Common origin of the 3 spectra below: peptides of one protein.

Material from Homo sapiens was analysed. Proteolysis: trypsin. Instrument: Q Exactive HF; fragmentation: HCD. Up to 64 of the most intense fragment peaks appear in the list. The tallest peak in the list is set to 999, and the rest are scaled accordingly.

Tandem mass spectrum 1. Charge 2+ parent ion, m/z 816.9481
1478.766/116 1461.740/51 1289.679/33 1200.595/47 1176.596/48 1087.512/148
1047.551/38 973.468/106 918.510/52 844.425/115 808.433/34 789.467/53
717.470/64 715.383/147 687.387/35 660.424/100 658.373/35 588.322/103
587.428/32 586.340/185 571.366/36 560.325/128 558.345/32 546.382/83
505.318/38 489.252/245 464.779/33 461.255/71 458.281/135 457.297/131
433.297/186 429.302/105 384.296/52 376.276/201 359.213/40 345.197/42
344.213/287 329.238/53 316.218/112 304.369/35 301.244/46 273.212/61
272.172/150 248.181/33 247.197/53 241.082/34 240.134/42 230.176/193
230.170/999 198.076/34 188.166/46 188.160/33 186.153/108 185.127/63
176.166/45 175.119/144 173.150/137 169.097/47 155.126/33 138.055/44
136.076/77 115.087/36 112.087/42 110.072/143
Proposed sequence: [TMT6plex]-NLEEEENLGK[TMT6plex]
Confidence: almost certain, 99%
Other contenders: none close
Peak annotations: 376.28 y1, 433.30 y2, 546.38 y3, 660.42 y4, 789.47 y5, 918.51 y6, 1047.55 y7, 1176.60 y8, 1289.68 y9, 344.21 b1, 457.30 b2, 586.34 b3, 715.38 b4, 844.43 b5, 973.47 b6, 1087.51 b7, 1200.60 b8, 316.22 a1, 429.30 a2, 558.35 a3, 687.39 a4, 808.43 precursor-NH3(2+), 230.17 intact tag

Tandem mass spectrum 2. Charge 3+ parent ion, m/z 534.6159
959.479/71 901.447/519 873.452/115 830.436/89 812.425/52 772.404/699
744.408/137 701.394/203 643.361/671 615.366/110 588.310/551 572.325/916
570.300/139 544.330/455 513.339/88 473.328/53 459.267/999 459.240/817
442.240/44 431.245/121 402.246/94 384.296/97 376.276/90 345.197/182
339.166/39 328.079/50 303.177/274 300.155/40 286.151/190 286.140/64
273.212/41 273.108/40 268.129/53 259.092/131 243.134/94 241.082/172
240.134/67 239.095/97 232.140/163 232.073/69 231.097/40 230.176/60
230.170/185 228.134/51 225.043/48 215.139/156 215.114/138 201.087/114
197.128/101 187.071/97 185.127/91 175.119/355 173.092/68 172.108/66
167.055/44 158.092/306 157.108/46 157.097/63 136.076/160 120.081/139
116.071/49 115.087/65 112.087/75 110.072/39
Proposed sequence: [TMT6plex]-DNLAEELEGVAGR
Confidence: almost certain, 99%
Other contenders: none close
Peak annotations: 175.12 y1, 232.14 y2, 303.18 y3, 402.25 y4, 459.27 y5, 588.31 y6, 701.39 y7, 830.44 y8, 959.48 y9, 345.20 b1, 459.24 b2, 572.33 b3, 643.36 b4, 772.40 b5, 901.45 b6, 157.11 y1-H2O, 158.09 y1-NH3, 215.11 y2-NH3, 286.15 y3-NH3, 442.24 y5-NH3, 570.30 y6-H2O, 812.43 y8-H2O, 431.25 a2, 544.33 a3, 615.37 a4, 744.41 a5, 873.45 a6, 157.10 int. GV, 173.09 int. AE-CO, 185.13 int. LA, 187.07 int. EG, 201.09 int. AE, 215.14 int. EL-CO, 228.13 int. NL, 231.10 int. EE-CO, 241.08 int. EE-H2O, 243.13 int. EL, 259.09 int. EE, 268.13 int. EGV-H2O, 286.14 int. EGV, 300.16 int. LEG, 112.09 immonium R-NH3, 230.17 intact tag

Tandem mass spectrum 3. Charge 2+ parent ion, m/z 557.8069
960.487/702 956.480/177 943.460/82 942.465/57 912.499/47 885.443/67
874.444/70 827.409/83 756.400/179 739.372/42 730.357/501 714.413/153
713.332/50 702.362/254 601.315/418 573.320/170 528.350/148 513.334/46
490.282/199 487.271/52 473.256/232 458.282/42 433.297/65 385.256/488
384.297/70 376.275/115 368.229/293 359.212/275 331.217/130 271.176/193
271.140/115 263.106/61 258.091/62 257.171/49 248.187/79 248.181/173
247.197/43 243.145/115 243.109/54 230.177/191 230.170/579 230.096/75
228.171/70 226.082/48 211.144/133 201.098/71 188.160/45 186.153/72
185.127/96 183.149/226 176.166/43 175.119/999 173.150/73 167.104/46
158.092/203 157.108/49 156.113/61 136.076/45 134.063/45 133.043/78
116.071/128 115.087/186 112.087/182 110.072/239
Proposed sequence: [TMT6plex]-ENQEPLR
Confidence: almost certain, 99%
Other contenders: none close
Peak annotations: 175.12 y1, 385.26 y3, 756.40 y6, 359.21 b1, 473.26 b2, 601.32 b3, 730.36 b4, 827.41 b5, 157.11 y1-H2O, 158.09 y1-NH3, 271.18 y2-NH3, 368.23 y3-NH3, 739.37 y6-NH3, 713.33 b4-NH3, 331.22 a1, 573.32 a3, 702.36 a4, 183.15 int. PL-CO, 211.14 int. PL, 243.11 int. NQ, 112.09 immonium R-NH3, 230.17 intact tag

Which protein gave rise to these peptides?
Nestin (NES, P48681).